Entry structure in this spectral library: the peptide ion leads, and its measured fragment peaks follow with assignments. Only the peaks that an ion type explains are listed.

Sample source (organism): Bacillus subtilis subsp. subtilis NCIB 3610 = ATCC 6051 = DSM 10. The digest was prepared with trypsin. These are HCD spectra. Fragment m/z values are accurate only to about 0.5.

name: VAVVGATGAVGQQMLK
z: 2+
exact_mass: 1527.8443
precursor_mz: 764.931
peak_mz: [260.22,270.18,341.23,369.23,391.23,398.21,426.31,501.25,502.19,519.27,580.25,630.57,704.23,705.21,755.99,803.33,804.40,874.33,931.50,932.48,1032.57,1033.53,1103.52,1160.62,1161.59]
intensity: [150,999,182,112,123,333,104,68,83,158,62,119,472,121,86,340,95,150,611,138,470,139,205,831,333]
ann: ["y2","b3","a4","b4","y3","a5","b5","y4-18","y4-17","y4","b7-18","y13(2+)","y6","y6 M+1","precursor-18(2+)","y7","y7 M+1","y8","y9","y9 M+1","y10","y10 M+1","y11","y12","y12 M+1"]
Posterior probability: 0.99

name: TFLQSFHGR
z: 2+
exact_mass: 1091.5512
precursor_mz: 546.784
peak_mz: [221.11,232.15,249.11,302.29,344.09,352.21,362.23,363.20,369.14,370.24,422.85,496.51,516.19,517.18,537.71,586.15,603.29,604.34,713.29,714.28,715.22,731.29,732.31,827.29,844.38,845.47]
intensity: [999,136,561,24,36,38,97,18,123,20,266,104,147,29,37,31,581,85,67,120,33,528,141,46,573,179]
ann: ["a2","y2","b2","y5(2+)","b3-18","y3-17","b3","b3 M+1","y3","y3 M+1","y7(2+)","y8(2+)","y4","y4 M+1","precursor-18(2+)","y5-17","y5","y5 M+1","y6-18","y6-17","y6-17 M+1","y6","y6 M+1","y7-17","y7","y7 M+1"]
Posterior probability: 0.99